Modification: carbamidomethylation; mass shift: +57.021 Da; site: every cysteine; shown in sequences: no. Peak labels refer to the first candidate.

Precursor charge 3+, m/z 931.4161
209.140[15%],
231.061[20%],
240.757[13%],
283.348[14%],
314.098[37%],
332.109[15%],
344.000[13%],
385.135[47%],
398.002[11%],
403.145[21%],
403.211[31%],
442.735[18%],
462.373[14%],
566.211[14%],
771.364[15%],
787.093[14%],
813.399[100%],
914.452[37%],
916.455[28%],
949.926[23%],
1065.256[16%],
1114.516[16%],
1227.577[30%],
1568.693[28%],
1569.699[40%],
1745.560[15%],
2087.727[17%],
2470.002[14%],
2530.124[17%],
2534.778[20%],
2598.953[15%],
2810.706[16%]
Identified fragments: b2 231.061; b3-H2O 314.098; b3 332.109; b4-H2O 385.135; b4 403.145; y3 403.211; b5 566.211; y7 813.399; y8 914.452; y17^2 949.926; y11 1227.577; y14 1568.693; y14 M+1 1569.699
Call: DDTAYTQVSDKPDEPSETPANQPMR
Confidence in the match: strong
Modifications: none
Formula: C115H178N32O47S
Theoretical neutral mass: 2791.2243 Da
Share of listed intensity explained: 59%
Bonds covered: 10 of 24
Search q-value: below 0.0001
Source protein: Lysosome membrane protein 2 (scarb2a, A0A8C4DEG6)
Species: Dicentrarchus labrax

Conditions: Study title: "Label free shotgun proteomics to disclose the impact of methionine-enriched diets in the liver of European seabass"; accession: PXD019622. The sample material stems from Dicentrarchus labrax. European seabass juveniles were fed plant-based diets with four dietary methionine levels (0.77%, 1%, 1.36% and 1.66% w/w; 1% is the reference diet) for 85 days in triplicate tanks. Liver proteomes of three fish per tank (nine per diet) were compared by label-free shotgun proteomics to assess the hepatic response to methionine supplementation. Experimental condition: material: liver; time: 85 days of feeding. Proteolysis: trypsin. The experiment used Q Exactive as its mass spectrometer.